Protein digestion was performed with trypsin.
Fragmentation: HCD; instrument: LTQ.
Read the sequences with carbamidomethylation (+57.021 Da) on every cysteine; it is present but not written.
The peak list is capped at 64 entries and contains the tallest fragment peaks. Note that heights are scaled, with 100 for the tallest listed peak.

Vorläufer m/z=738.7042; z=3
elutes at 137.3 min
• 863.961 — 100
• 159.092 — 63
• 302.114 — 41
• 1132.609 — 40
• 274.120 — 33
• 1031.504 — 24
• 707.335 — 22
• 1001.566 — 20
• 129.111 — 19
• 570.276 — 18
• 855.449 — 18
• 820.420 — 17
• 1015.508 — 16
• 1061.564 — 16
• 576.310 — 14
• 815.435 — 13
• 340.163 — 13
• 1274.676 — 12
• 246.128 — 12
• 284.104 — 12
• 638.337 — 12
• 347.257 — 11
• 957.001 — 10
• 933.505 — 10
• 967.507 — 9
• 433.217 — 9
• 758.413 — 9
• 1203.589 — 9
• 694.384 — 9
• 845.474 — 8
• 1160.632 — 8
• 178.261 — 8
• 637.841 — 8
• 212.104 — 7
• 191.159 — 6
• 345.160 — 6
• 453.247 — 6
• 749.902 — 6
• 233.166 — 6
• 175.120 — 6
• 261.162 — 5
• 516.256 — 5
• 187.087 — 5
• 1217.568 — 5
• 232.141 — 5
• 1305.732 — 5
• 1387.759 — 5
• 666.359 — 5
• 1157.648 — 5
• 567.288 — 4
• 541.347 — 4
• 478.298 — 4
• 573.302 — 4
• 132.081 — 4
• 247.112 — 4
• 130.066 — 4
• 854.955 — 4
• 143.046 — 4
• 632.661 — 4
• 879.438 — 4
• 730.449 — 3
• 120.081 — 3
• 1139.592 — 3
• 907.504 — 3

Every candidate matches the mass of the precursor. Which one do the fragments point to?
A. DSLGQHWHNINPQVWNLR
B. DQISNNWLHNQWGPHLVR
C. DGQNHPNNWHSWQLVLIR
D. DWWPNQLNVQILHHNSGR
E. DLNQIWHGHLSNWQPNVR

D

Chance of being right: 99%
Assignments: y1 (175.12), y2 (232.14), y4 (433.22), y5 (570.28), y6 (707.34), y7 (820.42), y8 (933.51), y9 (1061.56), y10 (1160.63), y11 (1274.68), y11^2 (637.84), y12 (1387.76), y12^2 (694.38), y13^2 (758.41), y14^2 (815.44), y15^2 (863.96), y15^3 (576.31), y16^2 (957.00), y16^3 (638.34), b2 (302.11), y13-NH3^2 (749.90), y15-H2O^2 (854.96), y15-NH3^2 (855.45), b2-H2O (284.10), a2 (274.12), int. PN (212.10), int. PNQ (340.16), int. PNQL (453.25), int. PNQLN (567.29), int. PNQLNV (666.36), imm(W) (159.09)